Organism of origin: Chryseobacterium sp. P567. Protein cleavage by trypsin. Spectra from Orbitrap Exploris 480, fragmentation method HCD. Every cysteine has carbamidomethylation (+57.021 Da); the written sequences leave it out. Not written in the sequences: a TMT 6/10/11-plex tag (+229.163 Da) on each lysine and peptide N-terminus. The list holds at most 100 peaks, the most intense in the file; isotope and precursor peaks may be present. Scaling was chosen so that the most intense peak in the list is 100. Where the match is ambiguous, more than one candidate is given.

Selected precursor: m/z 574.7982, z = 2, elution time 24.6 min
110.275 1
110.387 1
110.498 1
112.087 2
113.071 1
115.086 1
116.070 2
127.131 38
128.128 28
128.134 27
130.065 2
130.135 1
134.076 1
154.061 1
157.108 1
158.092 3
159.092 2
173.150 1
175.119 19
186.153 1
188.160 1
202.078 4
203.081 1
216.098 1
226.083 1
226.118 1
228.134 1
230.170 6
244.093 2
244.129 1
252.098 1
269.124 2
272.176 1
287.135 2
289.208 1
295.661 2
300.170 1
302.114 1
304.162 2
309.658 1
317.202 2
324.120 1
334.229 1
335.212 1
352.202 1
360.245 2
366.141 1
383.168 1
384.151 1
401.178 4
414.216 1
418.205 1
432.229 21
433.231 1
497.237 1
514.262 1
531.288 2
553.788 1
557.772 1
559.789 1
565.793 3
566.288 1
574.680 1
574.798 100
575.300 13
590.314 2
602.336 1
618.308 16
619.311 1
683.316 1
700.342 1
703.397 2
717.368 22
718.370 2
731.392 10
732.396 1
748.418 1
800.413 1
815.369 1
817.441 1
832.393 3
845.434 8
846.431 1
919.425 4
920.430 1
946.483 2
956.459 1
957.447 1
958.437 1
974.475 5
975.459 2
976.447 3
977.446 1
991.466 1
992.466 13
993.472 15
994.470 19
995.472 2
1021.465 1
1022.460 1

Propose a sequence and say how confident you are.
#1 SDWLNER: high

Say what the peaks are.
112.087 is imm. R-NH3, 127.131 is reporter ion, 128.128 is reporter ion, 128.134 is reporter ion, 130.135 is reporter ion, 157.108 is y(1)-H2O, 158.092 is y(1)-NH3, 159.092 is imm. W, 175.119 is y(1), 216.098 is NE-CO internal, 226.083 is NE-H2O internal, 228.134 is LN internal, 230.170 is tag ion, 244.093 is NE internal, 272.176 is WL-CO internal, 287.135 is y(2)-NH3, 289.208 is a(1), 300.170 is WL internal, 302.114 is DW internal, 304.162 is y(2), 317.202 is b(1), 401.178 is y(3)-NH3, 414.216 is b(2)-H2O, 418.205 is y(3), 432.229 is b(2), 433.231 is b(2) 13C, 514.262 is y(4)-NH3, 531.288 is y(4), 565.793 is precursor-H2O++, 574.798 is precursor++, 575.300 is precursor++ 13C, 590.314 is a(3), 618.308 is b(3), 619.311 is b(3) 13C, 700.342 is y(5)-NH3, 703.397 is a(4), 717.368 is y(5), 718.370 is y(5) 13C, 731.392 is b(4), 732.396 is b(4) 13C, 815.369 is y(6)-NH3, 817.441 is a(5), 832.393 is y(6), 845.434 is b(5), 846.431 is b(5) 13C, 946.483 is a(6), 956.459 is b(6)-H2O, 957.447 is b(6)-NH3, 974.475 is b(6)

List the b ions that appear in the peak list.
b1, b2, b3, b4, b5 and b6.